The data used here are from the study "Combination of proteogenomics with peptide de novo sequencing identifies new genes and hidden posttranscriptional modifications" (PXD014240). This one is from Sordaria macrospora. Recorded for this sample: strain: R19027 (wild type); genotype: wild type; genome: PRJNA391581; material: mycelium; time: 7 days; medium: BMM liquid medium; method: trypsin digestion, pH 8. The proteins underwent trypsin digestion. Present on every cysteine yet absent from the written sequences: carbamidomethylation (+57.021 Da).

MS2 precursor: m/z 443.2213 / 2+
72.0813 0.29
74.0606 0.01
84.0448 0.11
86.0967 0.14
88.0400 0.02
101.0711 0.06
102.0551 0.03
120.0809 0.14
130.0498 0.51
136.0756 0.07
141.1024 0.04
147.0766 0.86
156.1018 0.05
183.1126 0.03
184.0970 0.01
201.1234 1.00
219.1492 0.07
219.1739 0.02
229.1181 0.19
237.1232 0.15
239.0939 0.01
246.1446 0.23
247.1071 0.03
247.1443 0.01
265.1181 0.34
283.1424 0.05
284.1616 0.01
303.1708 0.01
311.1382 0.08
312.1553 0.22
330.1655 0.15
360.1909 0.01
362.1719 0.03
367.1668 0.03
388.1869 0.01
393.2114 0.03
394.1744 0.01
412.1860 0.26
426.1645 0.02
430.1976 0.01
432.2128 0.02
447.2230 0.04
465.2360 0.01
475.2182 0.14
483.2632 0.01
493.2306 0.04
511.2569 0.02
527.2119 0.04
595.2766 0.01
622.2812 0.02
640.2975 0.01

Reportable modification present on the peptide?
No.

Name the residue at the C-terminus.
Glutamine, Q.

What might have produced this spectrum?
DITYFVQ (confidence 0.95)

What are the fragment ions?
72.08 → imm. V
74.06 → imm. T
84.04 → imm. Q-NH3
86.10 → imm. L/I
88.04 → a1
101.07 → imm. Q
120.08 → imm. F
130.05 → y1-NH3
136.08 → imm. Y
147.08 → y1
201.12 → a2
219.15 → int. FV-CO
229.12 → b2
237.12 → int. TY-CO
246.14 → y2
247.11 → int. TY-H2O
247.14 → int. FV
265.12 → int. TY
283.14 → int. YF-CO
311.14 → int. YF
312.16 → b3-H2O
330.17 → b3
393.21 → y3
394.17 → int. TYF-H2O
412.19 → int. TYF
465.24 → a4
475.22 → b4-H2O
493.23 → b4
511.26 → int. TYFV
622.28 → b5-H2O
640.30 → b5

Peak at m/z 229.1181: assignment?
m/z 229.1181 represents b2, namely the first 2 residues (DI), charge 1+.